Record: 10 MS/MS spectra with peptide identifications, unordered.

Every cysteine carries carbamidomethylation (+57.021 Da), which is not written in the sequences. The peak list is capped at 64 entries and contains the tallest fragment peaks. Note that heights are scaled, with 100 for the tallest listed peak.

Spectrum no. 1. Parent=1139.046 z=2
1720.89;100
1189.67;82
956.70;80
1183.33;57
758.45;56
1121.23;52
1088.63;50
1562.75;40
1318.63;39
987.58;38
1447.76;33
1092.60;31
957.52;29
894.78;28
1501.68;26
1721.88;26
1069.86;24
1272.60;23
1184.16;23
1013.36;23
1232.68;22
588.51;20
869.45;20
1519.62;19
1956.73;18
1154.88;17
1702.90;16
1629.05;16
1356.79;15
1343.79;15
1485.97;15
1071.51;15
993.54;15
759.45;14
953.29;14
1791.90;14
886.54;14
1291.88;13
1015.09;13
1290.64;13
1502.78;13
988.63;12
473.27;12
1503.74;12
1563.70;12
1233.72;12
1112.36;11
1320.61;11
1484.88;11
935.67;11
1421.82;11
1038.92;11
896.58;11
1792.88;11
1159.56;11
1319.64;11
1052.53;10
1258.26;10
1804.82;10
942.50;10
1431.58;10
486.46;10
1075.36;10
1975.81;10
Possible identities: {"GTVDLAGTDEETTTQGLDGLGAR": "high, 99%"}
Order taken from the database: G1-D4, G7-T8, G16-L17, G19-R23
Identified fragments:
1720.89;100 y17
1189.67;82 y12
956.70;80 ?
1183.33;57 ?
758.45;56 y8
1121.23;52 ?
1088.63;50 y11
1562.75;40 y15
1318.63;39 y13
987.58;38 y10
1447.76;33 y14
1092.60;31 ?
957.52;29 ?
894.78;28 ?
1501.68;26 b15-H2O
1721.88;26 y17 iso1
1069.86;24 ?
1272.60;23 b13-H2O
1184.16;23 ?
1013.36;23 ?
1232.68;22 ?
588.51;20 y6
869.45;20 y9-NH3
1519.62;19 b15
1956.73;18 ?
1154.88;17 ?
1702.90;16 y17-H2O
1629.05;16 ?
1356.79;15 ?
1343.79;15 ?
1485.97;15 ?
1071.51;15 y11-NH3 or b11-NH3
993.54;15 ?
759.45;14 y8 iso1
953.29;14 y19++
1791.90;14 y18
886.54;14 y9
1291.88;13 ?
1015.09;13 ?
1290.64;13 b13
1502.78;13 b15-H2O iso1
988.63;12 y10 iso1
473.27;12 y5
1503.74;12 ?
1563.70;12 y15 iso1
1233.72;12 ?
1112.36;11 ?
1320.61;11 ?
1484.88;11 ?
935.67;11 ?
1421.82;11 ?
1038.92;11 ?
896.58;11 y18++
1792.88;11 y18 iso1
1159.56;11 ?
1319.64;11 y13 iso1
1052.53;10 ?
1258.26;10 ?
1804.82;10 b18
942.50;10 b10-NH3
1431.58;10 ?
486.46;10 ?
1075.36;10 ?
1975.81;10 ?

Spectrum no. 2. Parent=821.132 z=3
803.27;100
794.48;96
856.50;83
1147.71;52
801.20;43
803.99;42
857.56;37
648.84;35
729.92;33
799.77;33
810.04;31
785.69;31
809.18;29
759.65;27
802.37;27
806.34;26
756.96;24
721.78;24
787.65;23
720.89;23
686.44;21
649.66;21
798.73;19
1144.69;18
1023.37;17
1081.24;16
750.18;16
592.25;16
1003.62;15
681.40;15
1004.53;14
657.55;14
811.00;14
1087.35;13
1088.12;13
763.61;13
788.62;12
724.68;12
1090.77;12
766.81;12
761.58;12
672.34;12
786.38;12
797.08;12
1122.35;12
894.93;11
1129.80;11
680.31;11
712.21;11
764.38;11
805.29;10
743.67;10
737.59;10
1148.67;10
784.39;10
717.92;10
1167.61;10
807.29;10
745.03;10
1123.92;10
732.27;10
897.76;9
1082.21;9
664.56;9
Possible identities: {"HLNLPILPTTTIGSFPQTLELR": "fairly high, 90%"}
Order taken from the database: H1-T9, T11-I12, Q17-L19, E20-R22
Identified fragments:
803.27;100 b15++
794.48;96 ?
856.50;83 y7
1147.71;52 y10
801.20;43 ?
803.99;42 ?
857.56;37 y7 iso1
648.84;35 ?
729.92;33 b14++
799.77;33 ?
810.04;31 ?
785.69;31 ?
809.18;29 ?
759.65;27 y6
802.37;27 ?
806.34;26 ?
756.96;24 ?
721.78;24 ?
787.65;23 ?
720.89;23 ?
686.44;21 b13++
649.66;21 ?
798.73;19 ?
1144.69;18 ?
1023.37;17 b19++
1081.24;16 ?
750.18;16 ?
592.25;16 ?
1003.62;15 y8
681.40;15 y12++
1004.53;14 ?
657.55;14 ?
811.00;14 ?
1087.35;13 ?
1088.12;13 ?
763.61;13 ?
788.62;12 ?
724.68;12 ?
1090.77;12 y9
766.81;12 ?
761.58;12 ?
672.34;12 ?
786.38;12 ?
797.08;12 ?
1122.35;12 ?
894.93;11 ?
1129.80;11 ?
680.31;11 ?
712.21;11 ?
764.38;11 ?
805.29;10 ?
743.67;10 ?
737.59;10 ?
1148.67;10 y10 iso1
784.39;10 ?
717.92;10 ?
1167.61;10 ?
807.29;10 ?
745.03;10 ?
1123.92;10 ?
732.27;10 y13++
897.76;9 ?
1082.21;9 ?
664.56;9 ?

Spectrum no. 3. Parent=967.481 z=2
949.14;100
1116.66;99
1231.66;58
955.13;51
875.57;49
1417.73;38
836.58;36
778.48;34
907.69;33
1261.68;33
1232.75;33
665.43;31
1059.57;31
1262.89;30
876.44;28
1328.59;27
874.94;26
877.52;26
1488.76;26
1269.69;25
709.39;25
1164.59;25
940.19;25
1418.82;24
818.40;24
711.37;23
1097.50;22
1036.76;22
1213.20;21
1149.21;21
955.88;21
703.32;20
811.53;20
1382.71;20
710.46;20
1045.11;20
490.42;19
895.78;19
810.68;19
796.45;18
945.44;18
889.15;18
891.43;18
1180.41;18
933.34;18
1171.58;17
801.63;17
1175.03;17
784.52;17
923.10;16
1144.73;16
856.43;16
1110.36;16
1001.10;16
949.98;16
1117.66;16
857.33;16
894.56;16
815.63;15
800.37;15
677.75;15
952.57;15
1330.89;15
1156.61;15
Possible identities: {"GQMEAWDGPALLLFSNGK": "high, 99%"}
Order taken from the database: G1-Q2, M3-E4, P9-A10, F14-K18
Identified fragments:
949.14;100 ?
1116.66;99 y11
1231.66;58 y12
955.13;51 ?
875.57;49 ?
1417.73;38 y13
836.58;36 ?
778.48;34 y7
907.69;33 ?
1261.68;33 ?
1232.75;33 y12 iso1
665.43;31 y6
1059.57;31 y10
1262.89;30 ?
876.44;28 ?
1328.59;27 ?
874.94;26 y16++
877.52;26 ?
1488.76;26 y14
1269.69;25 b12
709.39;25 y13++
1164.59;25 ?
940.19;25 ?
1418.82;24 y13 iso1
818.40;24 b7
711.37;23 ?
1097.50;22 ?
1036.76;22 ?
1213.20;21 ?
1149.21;21 ?
955.88;21 ?
703.32;20 b6
811.53;20 ?
1382.71;20 b13
710.46;20 ?
1045.11;20 ?
490.42;19 ?
895.78;19 ?
810.68;19 ?
796.45;18 ?
945.44;18 ?
889.15;18 ?
891.43;18 y8
1180.41;18 ?
933.34;18 ?
1171.58;17 ?
801.63;17 ?
1175.03;17 ?
784.52;17 ?
923.10;16 ?
1144.73;16 ?
856.43;16 ?
1110.36;16 ?
1001.10;16 ?
949.98;16 ?
1117.66;16 y11 iso1
857.33;16 ?
894.56;16 ?
815.63;15 ?
800.37;15 b7-H2O
677.75;15 ?
952.57;15 ?
1330.89;15 ?
1156.61;15 b11

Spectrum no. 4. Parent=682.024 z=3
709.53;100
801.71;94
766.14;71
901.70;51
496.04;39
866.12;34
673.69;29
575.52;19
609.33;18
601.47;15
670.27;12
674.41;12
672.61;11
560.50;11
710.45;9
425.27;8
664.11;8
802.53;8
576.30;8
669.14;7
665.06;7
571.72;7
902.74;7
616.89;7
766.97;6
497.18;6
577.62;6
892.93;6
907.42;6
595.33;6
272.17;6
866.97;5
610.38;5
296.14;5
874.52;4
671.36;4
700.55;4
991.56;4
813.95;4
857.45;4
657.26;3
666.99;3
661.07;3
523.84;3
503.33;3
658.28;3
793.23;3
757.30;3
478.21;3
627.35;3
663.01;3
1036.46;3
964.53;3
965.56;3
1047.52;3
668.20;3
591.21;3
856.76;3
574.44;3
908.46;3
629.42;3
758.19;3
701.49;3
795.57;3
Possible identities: {"ELAEALANLESQKEETLR": "high, 99%"}
Order taken from the database: E1-L2, S11-R18
Identified fragments:
709.53;100 y12++
801.71;94 y14++
766.14;71 y13++
901.70;51 y16++
496.04;39 y8++
866.12;34 y15++
673.69;29 y11++
575.52;19 ?
609.33;18 b6-H2O
601.47;15 y16+++
670.27;12 a7
674.41;12 ?
672.61;11 ?
560.50;11 y9++
710.45;9 ?
425.27;8 b4-H2O
664.11;8 ?
802.53;8 ?
576.30;8 ?
669.14;7 ?
665.06;7 ?
571.72;7 ?
902.74;7 ?
616.89;7 y10++
766.97;6 ?
497.18;6 ?
577.62;6 ?
892.93;6 ?
907.42;6 ?
595.33;6 ?
272.17;6 ?
866.97;5 ?
610.38;5 b6-H2O iso1
296.14;5 b3-H2O
874.52;4 ?
671.36;4 ?
700.55;4 ?
991.56;4 ?
813.95;4 ?
857.45;4 ?
657.26;3 ?
666.99;3 ?
661.07;3 ?
523.84;3 ?
503.33;3 ?
658.28;3 ?
793.23;3 ?
757.30;3 ?
478.21;3 ?
627.35;3 b6
663.01;3 ?
1036.46;3 ?
964.53;3 ?
965.56;3 ?
1047.52;3 ?
668.20;3 ?
591.21;3 ?
856.76;3 ?
574.44;3 ?
908.46;3 ?
629.42;3 ?
758.19;3 ?
701.49;3 ?
795.57;3 ?

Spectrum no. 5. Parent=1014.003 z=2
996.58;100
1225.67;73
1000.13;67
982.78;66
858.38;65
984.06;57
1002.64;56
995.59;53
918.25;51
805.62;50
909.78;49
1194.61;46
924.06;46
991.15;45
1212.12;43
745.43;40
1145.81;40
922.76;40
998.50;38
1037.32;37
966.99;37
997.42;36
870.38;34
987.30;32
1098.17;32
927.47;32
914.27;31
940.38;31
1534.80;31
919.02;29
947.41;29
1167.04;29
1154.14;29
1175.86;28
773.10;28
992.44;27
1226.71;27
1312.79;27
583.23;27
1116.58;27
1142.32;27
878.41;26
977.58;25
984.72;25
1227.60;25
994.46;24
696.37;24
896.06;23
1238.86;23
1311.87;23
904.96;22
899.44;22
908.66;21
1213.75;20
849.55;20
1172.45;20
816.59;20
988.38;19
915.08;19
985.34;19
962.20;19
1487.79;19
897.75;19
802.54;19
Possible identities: {"SLSEALNSPGDFLLSDFSK": "fairly high, 90%"}
Order taken from the database: S1-L2, E4-N7, G10-L13, L14-K19
Identified fragments:
996.58;100 ?
1225.67;73 y11
1000.13;67 ?
982.78;66 ?
858.38;65 ?
984.06;57 ?
1002.64;56 ?
995.59;53 ?
918.25;51 ?
805.62;50 ?
909.78;49 ?
1194.61;46 ?
924.06;46 ?
991.15;45 ?
1212.12;43 ?
745.43;40 ?
1145.81;40 ?
922.76;40 ?
998.50;38 ?
1037.32;37 ?
966.99;37 ?
997.42;36 ?
870.38;34 y16++
987.30;32 ?
1098.17;32 ?
927.47;32 ?
914.27;31 y17++
940.38;31 ?
1534.80;31 ?
919.02;29 ?
947.41;29 ?
1167.04;29 ?
1154.14;29 ?
1175.86;28 ?
773.10;28 ?
992.44;27 ?
1226.71;27 y11 iso1
1312.79;27 y12
583.23;27 y5 or b6-H2O
1116.58;27 ?
1142.32;27 ?
878.41;26 ?
977.58;25 ?
984.72;25 ?
1227.60;25 ?
994.46;24 ?
696.37;24 y6
896.06;23 ?
1238.86;23 ?
1311.87;23 ?
904.96;22 ?
899.44;22 b9
908.66;21 ?
1213.75;20 ?
849.55;20 ?
1172.45;20 ?
816.59;20 ?
988.38;19 ?
915.08;19 ?
985.34;19 ?
962.20;19 ?
1487.79;19 ?
897.75;19 ?
802.54;19 b8

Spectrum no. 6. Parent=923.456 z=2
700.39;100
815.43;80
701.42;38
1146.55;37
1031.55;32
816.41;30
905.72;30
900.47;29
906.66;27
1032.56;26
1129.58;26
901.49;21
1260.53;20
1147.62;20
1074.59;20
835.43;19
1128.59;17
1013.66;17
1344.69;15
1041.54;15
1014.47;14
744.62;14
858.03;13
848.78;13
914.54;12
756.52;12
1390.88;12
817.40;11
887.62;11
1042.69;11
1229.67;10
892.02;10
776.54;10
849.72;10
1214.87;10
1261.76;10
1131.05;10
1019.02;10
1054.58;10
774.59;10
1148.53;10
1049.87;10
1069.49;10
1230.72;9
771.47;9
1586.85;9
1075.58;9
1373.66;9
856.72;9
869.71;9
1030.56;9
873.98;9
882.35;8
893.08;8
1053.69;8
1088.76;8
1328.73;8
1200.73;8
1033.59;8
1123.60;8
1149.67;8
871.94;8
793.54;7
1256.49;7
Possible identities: {"AMLWDTSLLDPEEGIR": "fairly high, 90%"}
Order taken from the database: A1-W4, T6-S7, P11-R16
Identified fragments:
700.39;100 y6
815.43;80 y7
701.42;38 y6 iso1
1146.55;37 b10
1031.55;32 b9
816.41;30 y7 iso1
905.72;30 ?
900.47;29 b8-H2O
906.66;27 ?
1032.56;26 b9 iso1
1129.58;26 ?
901.49;21 ?
1260.53;20 ?
1147.62;20 b10 iso1
1074.59;20 ?
835.43;19 ?
1128.59;17 y10 or b10-H2O
1013.66;17 ?
1344.69;15 y12
1041.54;15 y9
1014.47;14 ?
744.62;14 ?
858.03;13 ?
848.78;13 ?
914.54;12 prec-H2O++
756.52;12 ?
1390.88;12 ?
817.40;11 ?
887.62;11 ?
1042.69;11 y9 iso1
1229.67;10 y11
892.02;10 ?
776.54;10 ?
849.72;10 ?
1214.87;10 ?
1261.76;10 ?
1131.05;10 ?
1019.02;10 ?
1054.58;10 ?
774.59;10 ?
1148.53;10 ?
1049.87;10 ?
1069.49;10 ?
1230.72;9 y11 iso1
771.47;9 ?
1586.85;9 ?
1075.58;9 ?
1373.66;9 ?
856.72;9 ?
869.71;9 ?
1030.56;9 ?
873.98;9 ?
882.35;8 ?
893.08;8 ?
1053.69;8 ?
1088.76;8 ?
1328.73;8 ?
1200.73;8 ?
1033.59;8 ?
1123.60;8 ?
1149.67;8 ?
871.94;8 ?
793.54;7 ?
1256.49;7 ?

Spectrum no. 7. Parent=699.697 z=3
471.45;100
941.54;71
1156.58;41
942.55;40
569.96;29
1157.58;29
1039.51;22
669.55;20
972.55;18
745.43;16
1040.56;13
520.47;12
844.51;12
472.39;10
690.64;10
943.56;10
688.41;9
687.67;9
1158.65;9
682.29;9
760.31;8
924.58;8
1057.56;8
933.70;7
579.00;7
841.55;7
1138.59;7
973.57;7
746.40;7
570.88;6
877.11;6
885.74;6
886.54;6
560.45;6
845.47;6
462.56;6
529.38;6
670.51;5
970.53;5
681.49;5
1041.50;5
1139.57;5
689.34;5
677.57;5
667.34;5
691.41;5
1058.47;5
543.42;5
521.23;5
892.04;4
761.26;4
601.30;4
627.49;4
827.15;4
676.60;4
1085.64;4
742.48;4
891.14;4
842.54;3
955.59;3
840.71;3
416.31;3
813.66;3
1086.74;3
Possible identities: {"GMGAVDTGAPLSVPVGQNTLGR": "high, 99%"}
Order taken from the database: G1-A4, D6-A9, P10-L11, N18-R22
Identified fragments:
471.45;100 y9++
941.54;71 y9
1156.58;41 b13
942.55;40 y9 iso1
569.96;29 b13-H2O++
1157.58;29 b13 iso1
1039.51;22 b12-H2O
669.55;20 y13++
972.55;18 ?
745.43;16 y7
1040.56;13 ?
520.47;12 b12-H2O++
844.51;12 y8
472.39;10 ?
690.64;10 ?
943.56;10 ?
688.41;9 y6
687.67;9 ?
1158.65;9 ?
682.29;9 ?
760.31;8 b9
924.58;8 ?
1057.56;8 b12
933.70;7 ?
579.00;7 ?
841.55;7 y17++
1138.59;7 b13-H2O
973.57;7 ?
746.40;7 y7 iso1
570.88;6 ?
877.11;6 ?
885.74;6 ?
886.54;6 ?
560.45;6 y5
845.47;6 y8 iso1
462.56;6 ?
529.38;6 b12++
670.51;5 ?
970.53;5 b11
681.49;5 ?
1041.50;5 ?
1139.57;5 b13-H2O iso1
689.34;5 ?
677.57;5 ?
667.34;5 ?
691.41;5 ?
1058.47;5 b12 iso1
543.42;5 ?
521.23;5 ?
892.04;4 ?
761.26;4 b9 iso1
601.30;4 ?
627.49;4 ?
827.15;4 ?
676.60;4 ?
1085.64;4 ?
742.48;4 ?
891.14;4 y18++
842.54;3 ?
955.59;3 ?
840.71;3 ?
416.31;3 b5
813.66;3 ?
1086.74;3 ?

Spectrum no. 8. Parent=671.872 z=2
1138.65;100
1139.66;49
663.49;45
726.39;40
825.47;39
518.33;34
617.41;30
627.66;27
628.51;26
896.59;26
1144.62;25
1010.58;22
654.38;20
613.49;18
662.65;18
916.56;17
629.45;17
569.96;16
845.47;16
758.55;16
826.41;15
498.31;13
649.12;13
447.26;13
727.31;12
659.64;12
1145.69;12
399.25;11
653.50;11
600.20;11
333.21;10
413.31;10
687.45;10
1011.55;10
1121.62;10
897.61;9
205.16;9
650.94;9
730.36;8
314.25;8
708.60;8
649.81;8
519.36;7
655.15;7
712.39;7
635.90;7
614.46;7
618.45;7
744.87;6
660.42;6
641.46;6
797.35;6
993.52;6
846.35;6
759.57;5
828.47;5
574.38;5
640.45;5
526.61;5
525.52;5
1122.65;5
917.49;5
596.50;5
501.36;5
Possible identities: {"VVDLADIVANKW": "high, 99%"}
Order taken from the database: none
Identified fragments:
1138.65;100 b11
1139.66;49 b11 iso1
663.49;45 ?
726.39;40 b7
825.47;39 b8
518.33;34 y4
617.41;30 y5
627.66;27 ?
628.51;26 ?
896.59;26 b9
1144.62;25 y10
1010.58;22 b10
654.38;20 ?
613.49;18 b6 or y11-H2O++
662.65;18 ?
916.56;17 y8
629.45;17 ?
569.96;16 b11++
845.47;16 y7
758.55;16 ?
826.41;15 b8 iso1
498.31;13 b5
649.12;13 ?
447.26;13 y3
727.31;12 b7 iso1
659.64;12 ?
1145.69;12 y10 iso1
399.25;11 a4
653.50;11 ?
600.20;11 ?
333.21;10 y2
413.31;10 ?
687.45;10 ?
1011.55;10 ?
1121.62;10 b11-NH3
897.61;9 b9 iso1
205.16;9 y1
650.94;9 ?
730.36;8 y6
314.25;8 b3
708.60;8 ?
649.81;8 ?
519.36;7 y4 iso1
655.15;7 ?
712.39;7 y6-H2O
635.90;7 ?
614.46;7 ?
618.45;7 y5 iso1
744.87;6 ?
660.42;6 ?
641.46;6 ?
797.35;6 ?
993.52;6 b10-NH3
846.35;6 y7 iso1
759.57;5 ?
828.47;5 y7-NH3
574.38;5 ?
640.45;5 ?
526.61;5 ?
525.52;5 ?
1122.65;5 b11-NH3 iso1
917.49;5 y8 iso1
596.50;5 ?
501.36;5 y4-NH3

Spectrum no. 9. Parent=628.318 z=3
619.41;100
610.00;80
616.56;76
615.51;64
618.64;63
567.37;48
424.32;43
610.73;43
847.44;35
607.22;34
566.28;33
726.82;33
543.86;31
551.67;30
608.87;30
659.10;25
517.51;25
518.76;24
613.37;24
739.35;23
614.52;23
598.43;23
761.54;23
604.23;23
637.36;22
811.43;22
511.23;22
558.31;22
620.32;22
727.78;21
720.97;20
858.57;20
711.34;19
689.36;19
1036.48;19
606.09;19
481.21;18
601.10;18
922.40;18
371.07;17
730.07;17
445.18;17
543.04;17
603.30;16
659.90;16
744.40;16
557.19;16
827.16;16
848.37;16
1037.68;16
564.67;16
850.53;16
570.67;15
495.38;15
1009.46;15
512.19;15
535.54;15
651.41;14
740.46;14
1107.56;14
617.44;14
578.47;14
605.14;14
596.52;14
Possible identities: {"SQGGLGGPGGPGNPLAFGQSK": "fairly high, 90%"}
Order taken from the database: S1-L5, G10-G12, F17-G18, Q19-K21
Identified fragments:
619.41;100 ?
610.00;80 ?
616.56;76 ?
615.51;64 y13++
618.64;63 ?
567.37;48 b14++
424.32;43 b11-H2O++ or y8++
610.73;43 ?
847.44;35 y8
607.22;34 ?
566.28;33 y5
726.82;33 ?
543.86;31 ?
551.67;30 ?
608.87;30 ?
659.10;25 ?
517.51;25 ?
518.76;24 b13++
613.37;24 ?
739.35;23 ?
614.52;23 ?
598.43;23 ?
761.54;23 b18++
604.23;23 ?
637.36;22 y6
811.43;22 ?
511.23;22 ?
558.31;22 y11++ or b14-H2O++
620.32;22 ?
727.78;21 ?
720.97;20 y16++
858.57;20 ?
711.34;19 b9
689.36;19 ?
1036.48;19 b13
606.09;19 ?
481.21;18 ?
601.10;18 ?
922.40;18 b12
371.07;17 ?
730.07;17 ?
445.18;17 ?
543.04;17 ?
603.30;16 ?
659.90;16 ?
744.40;16 ?
557.19;16 b7
827.16;16 ?
848.37;16 y8 iso1
1037.68;16 b13 iso1
564.67;16 ?
850.53;16 ?
570.67;15 ?
495.38;15 ?
1009.46;15 ?
512.19;15 ?
535.54;15 ?
651.41;14 ?
740.46;14 ?
1107.56;14 ?
617.44;14 ?
578.47;14 ?
605.14;14 ?
596.52;14 ?

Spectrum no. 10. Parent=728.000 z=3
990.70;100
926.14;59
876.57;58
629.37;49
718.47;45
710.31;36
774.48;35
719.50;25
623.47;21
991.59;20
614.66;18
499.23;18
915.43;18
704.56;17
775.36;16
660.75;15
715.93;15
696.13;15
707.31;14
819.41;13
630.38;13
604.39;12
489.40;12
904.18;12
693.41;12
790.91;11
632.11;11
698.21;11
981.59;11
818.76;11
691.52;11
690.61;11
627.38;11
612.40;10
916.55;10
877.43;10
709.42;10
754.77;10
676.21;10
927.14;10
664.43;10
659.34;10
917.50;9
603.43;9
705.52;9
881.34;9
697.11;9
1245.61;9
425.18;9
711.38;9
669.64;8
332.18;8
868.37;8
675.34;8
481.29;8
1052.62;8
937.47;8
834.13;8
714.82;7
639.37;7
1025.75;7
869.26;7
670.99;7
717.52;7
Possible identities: {"AMEVDEKPTEDYGDIGGLDK": "high, 99%"}
Order taken from the database: A1-M2, P8-E10, G16-K20
Identified fragments:
990.70;100 y18++
926.14;59 y17++
876.57;58 y16++
629.37;49 ?
718.47;45 ?
710.31;36 ?
774.48;35 y8
719.50;25 ?
623.47;21 b11++
991.59;20 ?
614.66;18 ?
499.23;18 ?
915.43;18 ?
704.56;17 y19+++ or b12++
775.36;16 y8 iso1
660.75;15 y18+++
715.93;15 ?
696.13;15 ?
707.31;14 ?
819.41;13 ?
630.38;13 ?
604.39;12 ?
489.40;12 y5
904.18;12 ?
693.41;12 ?
790.91;11 b14++
632.11;11 ?
698.21;11 ?
981.59;11 ?
818.76;11 y15++
691.52;11 ?
690.61;11 y13++
627.38;11 ?
612.40;10 ?
916.55;10 ?
877.43;10 ?
709.42;10 ?
754.77;10 y14++
676.21;10 ?
927.14;10 ?
664.43;10 ?
659.34;10 ?
917.50;9 ?
603.43;9 ?
705.52;9 ?
881.34;9 ?
697.11;9 ?
1245.61;9 b11
425.18;9 ?
711.38;9 ?
669.64;8 ?
332.18;8 b3
868.37;8 ?
675.34;8 b6
481.29;8 ?
1052.62;8 y10
937.47;8 y9
834.13;8 ?
714.82;7 ?
639.37;7 ?
1025.75;7 ?
869.26;7 ?
670.99;7 ?
717.52;7 y7

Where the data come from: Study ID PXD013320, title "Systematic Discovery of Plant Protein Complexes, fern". In terms of species, the sample is from Ceratopteris richardii. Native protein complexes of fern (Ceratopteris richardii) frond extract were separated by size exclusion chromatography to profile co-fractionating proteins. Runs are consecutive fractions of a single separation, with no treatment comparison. Enzymatic digestion was performed using trypsin. The spectra were recorded on Orbitrap Fusion. Fragment tolerance: 0.5 m/z.